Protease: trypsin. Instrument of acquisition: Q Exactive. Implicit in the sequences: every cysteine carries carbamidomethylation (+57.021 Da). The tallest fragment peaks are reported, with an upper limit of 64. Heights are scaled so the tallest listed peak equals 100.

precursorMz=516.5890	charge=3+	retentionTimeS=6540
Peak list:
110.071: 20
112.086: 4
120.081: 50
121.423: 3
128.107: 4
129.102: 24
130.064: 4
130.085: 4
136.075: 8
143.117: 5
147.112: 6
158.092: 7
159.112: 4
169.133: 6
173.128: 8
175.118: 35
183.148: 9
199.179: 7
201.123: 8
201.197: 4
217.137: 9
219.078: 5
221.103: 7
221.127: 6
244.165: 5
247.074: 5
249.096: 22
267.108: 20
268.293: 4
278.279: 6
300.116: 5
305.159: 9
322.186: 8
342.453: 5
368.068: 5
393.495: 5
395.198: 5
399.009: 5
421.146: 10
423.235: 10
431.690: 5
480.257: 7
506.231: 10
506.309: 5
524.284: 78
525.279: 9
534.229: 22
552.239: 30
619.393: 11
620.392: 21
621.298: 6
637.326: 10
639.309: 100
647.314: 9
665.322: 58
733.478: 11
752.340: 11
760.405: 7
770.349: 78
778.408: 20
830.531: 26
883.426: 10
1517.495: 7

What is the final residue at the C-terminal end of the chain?
R = arginine.

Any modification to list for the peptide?
Yes. To report: deamidation on N3.

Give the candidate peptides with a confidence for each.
{"EHN(+0.98)GLLLMDTTFR": "strong, 95%"}

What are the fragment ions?
110.071 is imm. H, 112.086 is imm. R-NH3, 120.081 is imm. F, 158.092 is y1-NH3, 175.118 is y1, 219.078 is internal MD-CO, 247.074 is internal MD, 249.096 is b2-H2O, 267.108 is b2, 305.159 is y2-NH3, 322.186 is y2, 421.146 is b4-H2O, 423.235 is y3, 524.284 is y4, 534.229 is b5-H2O, 552.239 is b5, 621.298 is y5-H2O, 637.326 is a6, 639.309 is y5, 647.314 is b6-H2O, 665.322 is b6, 752.340 is y6-H2O, 770.349 is y6, 778.408 is b7, 883.426 is y7

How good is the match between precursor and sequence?
m/z calculated: 516.5889. Resulting error: +0.1 ppm.

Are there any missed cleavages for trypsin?
None.

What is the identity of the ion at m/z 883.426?
Ion: y7. m/z: 883.426. Corresponds to the last 7 residues (LMDTTFR), charge 1+.